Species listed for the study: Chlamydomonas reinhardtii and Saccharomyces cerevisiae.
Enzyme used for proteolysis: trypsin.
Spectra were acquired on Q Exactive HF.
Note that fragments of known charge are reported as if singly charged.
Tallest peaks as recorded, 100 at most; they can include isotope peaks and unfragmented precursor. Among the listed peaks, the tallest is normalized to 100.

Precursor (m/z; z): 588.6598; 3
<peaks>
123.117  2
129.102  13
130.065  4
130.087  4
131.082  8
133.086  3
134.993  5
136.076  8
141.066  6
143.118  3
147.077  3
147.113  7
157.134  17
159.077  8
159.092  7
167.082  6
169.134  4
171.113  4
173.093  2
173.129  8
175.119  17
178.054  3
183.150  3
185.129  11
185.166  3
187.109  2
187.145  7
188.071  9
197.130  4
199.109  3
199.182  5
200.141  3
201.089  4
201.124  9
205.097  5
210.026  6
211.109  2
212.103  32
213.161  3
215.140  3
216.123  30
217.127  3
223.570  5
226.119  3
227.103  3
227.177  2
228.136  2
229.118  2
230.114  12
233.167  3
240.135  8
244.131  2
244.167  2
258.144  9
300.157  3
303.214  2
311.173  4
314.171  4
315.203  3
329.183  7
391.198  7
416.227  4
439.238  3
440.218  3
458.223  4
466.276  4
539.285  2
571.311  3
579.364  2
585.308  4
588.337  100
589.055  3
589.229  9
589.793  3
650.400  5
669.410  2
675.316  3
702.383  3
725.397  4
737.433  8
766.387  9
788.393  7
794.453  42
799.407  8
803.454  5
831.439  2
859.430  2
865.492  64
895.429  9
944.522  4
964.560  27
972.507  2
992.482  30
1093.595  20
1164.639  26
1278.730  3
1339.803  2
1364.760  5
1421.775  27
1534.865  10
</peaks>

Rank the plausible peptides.
ASALGSLAEVAGSALYKR, probability 99%

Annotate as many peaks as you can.
m/z 131.082: a2
m/z 136.076: imm Y
m/z 141.066: b2-H2O
m/z 143.118: int. LG-CO
m/z 157.134: int. AL-CO
m/z 159.077: b2
m/z 171.113: int. LG
m/z 173.093: int. AE-CO
m/z 173.129: int. SL-CO
m/z 175.119: y1
m/z 185.129: int. AL
m/z 201.089: int. AE
m/z 201.124: int. SL
m/z 211.109: int. EV-H2O
m/z 212.103: b3-H2O
m/z 228.136: int. VAG
m/z 229.118: int. EV
m/z 230.114: b3
m/z 240.135: int. LGS-H2O
m/z 258.144: int. LGS
m/z 300.157: int. AEV
m/z 303.214: y2
m/z 314.171: int. LAE
m/z 329.183: int. SALG
m/z 466.276: y3
m/z 579.364: y4
m/z 650.400: y5
m/z 702.383: y14-H2O 2+
m/z 737.433: y6
m/z 794.453: y7
m/z 803.454: y16 2+
m/z 865.492: y8
m/z 964.560: y9
m/z 1093.595: y10
m/z 1164.639: y11
m/z 1364.760: y13
m/z 1421.775: y14
m/z 1534.865: y15

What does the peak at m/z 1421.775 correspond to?
The ion y14 accounts for m/z 1421.775: the last 14 residues (GSLAEVAGSALYKR), charge 1+.

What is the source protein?
eIF-2-alpha kinase activator GCN1 (GCN1, P33892, Saccharomyces cerevisiae), residues 2040 to 2057.

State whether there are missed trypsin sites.
The enzyme failed to cut after K17, giving a count of 1.